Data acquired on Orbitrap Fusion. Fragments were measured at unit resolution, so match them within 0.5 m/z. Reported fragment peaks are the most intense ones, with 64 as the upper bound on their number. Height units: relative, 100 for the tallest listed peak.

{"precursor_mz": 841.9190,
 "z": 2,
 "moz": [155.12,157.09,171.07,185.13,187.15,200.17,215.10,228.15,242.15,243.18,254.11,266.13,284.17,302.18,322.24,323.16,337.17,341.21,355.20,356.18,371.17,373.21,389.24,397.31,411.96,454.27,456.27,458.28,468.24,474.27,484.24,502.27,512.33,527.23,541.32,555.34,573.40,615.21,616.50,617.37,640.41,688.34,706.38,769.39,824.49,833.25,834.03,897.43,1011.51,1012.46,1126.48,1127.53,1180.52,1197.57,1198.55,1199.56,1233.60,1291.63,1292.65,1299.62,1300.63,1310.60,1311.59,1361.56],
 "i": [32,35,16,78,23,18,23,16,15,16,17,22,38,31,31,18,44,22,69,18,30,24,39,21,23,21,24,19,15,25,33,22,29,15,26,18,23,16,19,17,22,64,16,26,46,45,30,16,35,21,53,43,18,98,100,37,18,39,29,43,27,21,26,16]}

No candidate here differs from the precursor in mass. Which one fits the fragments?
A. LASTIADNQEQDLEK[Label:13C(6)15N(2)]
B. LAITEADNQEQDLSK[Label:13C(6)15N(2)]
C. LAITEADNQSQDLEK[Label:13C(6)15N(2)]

It's A: LASTIADNQEQDLEK[Label:13C(6)15N(2)]. b and y ion matches: 14 for A, 4 for B and 6 for C.

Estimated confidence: 99%
Fragment annotation:
| m/z | ion |
|---|---|
| 155.12 | y1 |
| 157.09 | a2 |
| 185.13 | b2 |
| 254.11 | b3-H2O |
| 266.13 | y2-H2O |
| 284.17 | y2 |
| 355.20 | b4-H2O |
| 356.18 | b4-H2O 13C |
| 373.21 | b4 |
| 397.31 | y3 |
| 458.28 | a5 |
| 468.24 | b5-H2O |
| 512.33 | y4 |
| 640.41 | y5 |
| 706.38 | y12²⁺ |
| 769.39 | y6 |
| 833.25 | p-H2O²⁺ |
| 897.43 | y7 |
| 1011.51 | y8 |
| 1012.46 | y8 13C |
| 1126.48 | y9 |
| 1127.53 | y9 13C |
| 1180.52 | y10-NH3 |
| 1197.57 | y10 |
| 1310.60 | y11 |